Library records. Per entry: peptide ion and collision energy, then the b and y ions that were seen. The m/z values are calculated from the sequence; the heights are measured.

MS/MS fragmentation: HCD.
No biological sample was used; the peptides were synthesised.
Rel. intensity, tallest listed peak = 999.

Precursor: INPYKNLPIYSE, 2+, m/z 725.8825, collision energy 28
m/z:148.060 | rel:290 | ann:y1
m/z:228.134 | rel:579 | ann:b2
m/z:235.092 | rel:779 | ann:y2
m/z:325.187 | rel:40 | ann:b3
m/z:398.156 | rel:350 | ann:y3
m/z:422.240 | rel:10 | ann:b7^2
m/z:470.766 | rel:140 | ann:b8^2
m/z:482.261 | rel:30 | ann:y8^2
m/z:488.250 | rel:30 | ann:b4
m/z:511.240 | rel:20 | ann:y4
m/z:527.308 | rel:60 | ann:b9^2
m/z:608.293 | rel:430 | ann:y5
m/z:608.840 | rel:40 | ann:b10^2
m/z:612.319 | rel:999 | ann:y10^2
m/z:616.345 | rel:340 | ann:b5
m/z:652.356 | rel:40 | ann:b11^2
m/z:669.340 | rel:50 | ann:y11^2
m/z:721.377 | rel:30 | ann:y6
m/z:730.388 | rel:70 | ann:b6
m/z:835.420 | rel:20 | ann:y7
m/z:843.472 | rel:220 | ann:b7
m/z:940.525 | rel:50 | ann:b8
m/z:963.515 | rel:90 | ann:y8
m/z:1053.609 | rel:310 | ann:b9
m/z:1126.578 | rel:50 | ann:y9
m/z:1216.672 | rel:130 | ann:b10
m/z:1223.631 | rel:529 | ann:y10

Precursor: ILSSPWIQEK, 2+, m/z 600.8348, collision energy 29
m/z:147.113 | rel:70 | ann:y1
m/z:227.175 | rel:400 | ann:b2
m/z:276.155 | rel:30 | ann:y2
m/z:314.207 | rel:70 | ann:b3
m/z:400.719 | rel:170 | ann:y6^2
m/z:404.214 | rel:110 | ann:y3
m/z:444.235 | rel:20 | ann:y7^2
m/z:517.298 | rel:80 | ann:y4
m/z:544.293 | rel:10 | ann:y9^2
m/z:703.377 | rel:60 | ann:y5
m/z:800.430 | rel:689 | ann:y6
m/z:887.462 | rel:150 | ann:y7
m/z:974.494 | rel:999 | ann:y8
m/z:1087.578 | rel:150 | ann:y9

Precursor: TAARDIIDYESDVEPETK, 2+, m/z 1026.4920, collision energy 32
m/z:147.113 | rel:30 | ann:y1
m/z:248.160 | rel:340 | ann:y2
m/z:474.256 | rel:999 | ann:y4
m/z:515.257 | rel:40 | ann:b5
m/z:603.298 | rel:100 | ann:y5
m/z:628.341 | rel:30 | ann:b6
m/z:675.812 | rel:40 | ann:b12^2
m/z:702.367 | rel:170 | ann:y6
m/z:741.425 | rel:110 | ann:b7
m/z:856.452 | rel:380 | ann:b8
m/z:904.426 | rel:60 | ann:y8
m/z:1019.516 | rel:40 | ann:b9
m/z:1033.468 | rel:50 | ann:y9
m/z:1148.558 | rel:130 | ann:b10
m/z:1196.532 | rel:130 | ann:y10
m/z:1311.559 | rel:40 | ann:y11
m/z:1350.617 | rel:370 | ann:b12
m/z:1449.686 | rel:140 | ann:b13
m/z:1578.728 | rel:519 | ann:b14
m/z:1804.824 | rel:50 | ann:b16

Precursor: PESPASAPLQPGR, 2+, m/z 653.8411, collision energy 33
m/z:175.119 | rel:40 | ann:y1
m/z:227.103 | rel:619 | ann:b2
m/z:314.135 | rel:599 | ann:b3
m/z:329.193 | rel:350 | ann:y3
m/z:334.198 | rel:40 | ann:y6^2
m/z:411.187 | rel:20 | ann:b4
m/z:457.252 | rel:50 | ann:y4
m/z:482.225 | rel:40 | ann:b5
m/z:497.277 | rel:150 | ann:y10^2
m/z:540.793 | rel:90 | ann:y11^2
m/z:569.257 | rel:20 | ann:b6
m/z:570.336 | rel:30 | ann:y5
m/z:640.294 | rel:70 | ann:b7
m/z:667.389 | rel:959 | ann:y6
m/z:738.426 | rel:290 | ann:y7
m/z:825.458 | rel:480 | ann:y8
m/z:896.495 | rel:270 | ann:y9
m/z:978.489 | rel:20 | ann:b10
m/z:993.548 | rel:999 | ann:y10
m/z:1080.580 | rel:579 | ann:y11
m/z:1209.622 | rel:130 | ann:y12

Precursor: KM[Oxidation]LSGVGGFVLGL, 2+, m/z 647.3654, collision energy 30
m/z:132.102 | rel:200 | ann:y1
m/z:189.123 | rel:539 | ann:y2
m/z:276.138 | rel:20 | ann:b2
m/z:302.207 | rel:400 | ann:y3
m/z:345.186 | rel:10 | ann:b7^2
m/z:373.697 | rel:80 | ann:b8^2
m/z:389.222 | rel:40 | ann:b3
m/z:401.276 | rel:50 | ann:y4
m/z:447.231 | rel:230 | ann:b9^2
m/z:476.254 | rel:40 | ann:b4
m/z:496.765 | rel:140 | ann:b10^2
m/z:533.275 | rel:30 | ann:b5
m/z:553.307 | rel:30 | ann:b11^2
m/z:581.818 | rel:20 | ann:b12^2
m/z:632.344 | rel:170 | ann:b6
m/z:662.387 | rel:20 | ann:y7
m/z:689.365 | rel:50 | ann:b7
m/z:746.387 | rel:340 | ann:b8
m/z:818.477 | rel:10 | ann:y9
m/z:893.455 | rel:899 | ann:b9
m/z:992.523 | rel:999 | ann:b10
m/z:1105.607 | rel:150 | ann:b11
m/z:1162.629 | rel:60 | ann:b12

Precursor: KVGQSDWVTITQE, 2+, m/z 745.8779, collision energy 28
m/z:148.060 | rel:346 | ann:y1
m/z:276.119 | rel:577 | ann:y2
m/z:377.167 | rel:845 | ann:y3
m/z:413.251 | rel:77 | ann:b4
m/z:490.251 | rel:77 | ann:y4
m/z:500.283 | rel:115 | ann:b5
m/z:501.256 | rel:115 | ann:b9^2
m/z:591.298 | rel:115 | ann:y5
m/z:608.322 | rel:230 | ann:b11^2
m/z:615.310 | rel:154 | ann:b6
m/z:672.351 | rel:115 | ann:b12^2
m/z:801.389 | rel:154 | ann:b7
m/z:900.457 | rel:730 | ann:b8
m/z:1001.505 | rel:577 | ann:b9
m/z:1114.589 | rel:999 | ann:b10
m/z:1215.637 | rel:423 | ann:b11

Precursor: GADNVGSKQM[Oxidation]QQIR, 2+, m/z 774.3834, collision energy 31
m/z:129.066 | rel:83 | ann:b2
m/z:175.119 | rel:500 | ann:y1
m/z:244.093 | rel:208 | ann:b3
m/z:288.203 | rel:208 | ann:y2
m/z:358.136 | rel:541 | ann:b4
m/z:416.262 | rel:208 | ann:y3
m/z:429.209 | rel:416 | ann:b9^2
m/z:457.204 | rel:416 | ann:b5
m/z:544.320 | rel:250 | ann:y4
m/z:546.285 | rel:375 | ann:y9^2
m/z:595.819 | rel:291 | ann:y10^2
m/z:652.841 | rel:416 | ann:y11^2
m/z:691.356 | rel:250 | ann:y5
m/z:710.354 | rel:250 | ann:y12^2
m/z:729.353 | rel:125 | ann:b8
m/z:819.414 | rel:458 | ann:y6
m/z:857.411 | rel:83 | ann:b9
m/z:947.509 | rel:166 | ann:y7
m/z:1034.541 | rel:125 | ann:y8
m/z:1091.563 | rel:999 | ann:y9
m/z:1190.631 | rel:83 | ann:y10

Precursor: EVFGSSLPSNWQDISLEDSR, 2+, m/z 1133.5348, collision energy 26
m/z:175.119 | rel:33 | ann:y1
m/z:229.118 | rel:33 | ann:b2
m/z:262.151 | rel:98 | ann:y2
m/z:377.178 | rel:49 | ann:y3
m/z:433.208 | rel:33 | ann:b4
m/z:506.221 | rel:65 | ann:y4
m/z:520.240 | rel:16 | ann:b5
m/z:607.272 | rel:33 | ann:b6
m/z:619.305 | rel:49 | ann:y5
m/z:706.337 | rel:262 | ann:y6
m/z:720.356 | rel:98 | ann:b7
m/z:773.860 | rel:197 | ann:y13^2
m/z:819.421 | rel:82 | ann:y7
m/z:830.402 | rel:33 | ann:y14^2
m/z:934.448 | rel:98 | ann:y8
m/z:945.945 | rel:16 | ann:y17^2
m/z:1019.479 | rel:65 | ann:y18^2
m/z:1062.506 | rel:98 | ann:y9
m/z:1204.563 | rel:33 | ann:b11
m/z:1248.585 | rel:115 | ann:y10
m/z:1332.622 | rel:16 | ann:b12
m/z:1362.628 | rel:49 | ann:y11
m/z:1449.661 | rel:49 | ann:y12
m/z:1546.713 | rel:999 | ann:y13
m/z:1659.797 | rel:65 | ann:y14
m/z:1746.829 | rel:65 | ann:y15
m/z:1890.883 | rel:16 | ann:y17

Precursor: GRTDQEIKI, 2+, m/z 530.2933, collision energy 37
m/z:132.102 | rel:20 | ann:y1
m/z:214.130 | rel:20 | ann:b2
m/z:260.197 | rel:200 | ann:y2
m/z:279.635 | rel:20 | ann:b5^2
m/z:373.281 | rel:20 | ann:y3
m/z:430.204 | rel:210 | ann:b4
m/z:558.263 | rel:180 | ann:b5
m/z:687.306 | rel:999 | ann:b6
m/z:800.390 | rel:250 | ann:b7
m/z:928.485 | rel:30 | ann:b8

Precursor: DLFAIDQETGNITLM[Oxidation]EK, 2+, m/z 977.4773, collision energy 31
m/z:147.113 | rel:60 | ann:y1
m/z:229.118 | rel:539 | ann:b2
m/z:376.187 | rel:999 | ann:b3
m/z:423.191 | rel:280 | ann:y3
m/z:447.224 | rel:719 | ann:b4
m/z:536.275 | rel:180 | ann:y4
m/z:560.308 | rel:60 | ann:b5
m/z:637.323 | rel:350 | ann:y5
m/z:864.450 | rel:90 | ann:y7
m/z:921.471 | rel:140 | ann:y8
m/z:932.436 | rel:80 | ann:b8
m/z:1022.519 | rel:250 | ann:y9
m/z:1151.561 | rel:190 | ann:y10
m/z:1279.620 | rel:140 | ann:y11
m/z:1394.647 | rel:310 | ann:y12
m/z:1507.731 | rel:100 | ann:y13

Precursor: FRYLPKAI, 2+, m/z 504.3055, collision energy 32
m/z:132.102 | rel:150 | ann:y1
m/z:203.139 | rel:240 | ann:y2
m/z:290.666 | rel:40 | ann:b4^2
m/z:304.177 | rel:60 | ann:b2
m/z:331.234 | rel:30 | ann:y3
m/z:339.192 | rel:100 | ann:b5^2
m/z:403.240 | rel:60 | ann:b6^2
m/z:428.287 | rel:70 | ann:y4
m/z:438.758 | rel:649 | ann:b7^2
m/z:467.240 | rel:100 | ann:b3
m/z:580.324 | rel:999 | ann:b4
m/z:677.377 | rel:50 | ann:b5
m/z:805.472 | rel:480 | ann:b6
m/z:876.509 | rel:70 | ann:b7

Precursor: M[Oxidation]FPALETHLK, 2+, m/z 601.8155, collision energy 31
m/z:147.113 | rel:20 | ann:y1
m/z:260.197 | rel:20 | ann:y2
m/z:295.111 | rel:180 | ann:b2
m/z:392.164 | rel:30 | ann:b3
m/z:397.256 | rel:50 | ann:y3
m/z:454.764 | rel:330 | ann:y8^2
m/z:463.201 | rel:10 | ann:b4
m/z:498.303 | rel:70 | ann:y4
m/z:528.298 | rel:10 | ann:y9^2
m/z:627.346 | rel:60 | ann:y5
m/z:740.430 | rel:100 | ann:y6
m/z:811.467 | rel:100 | ann:y7
m/z:908.520 | rel:999 | ann:y8
m/z:1055.588 | rel:30 | ann:y9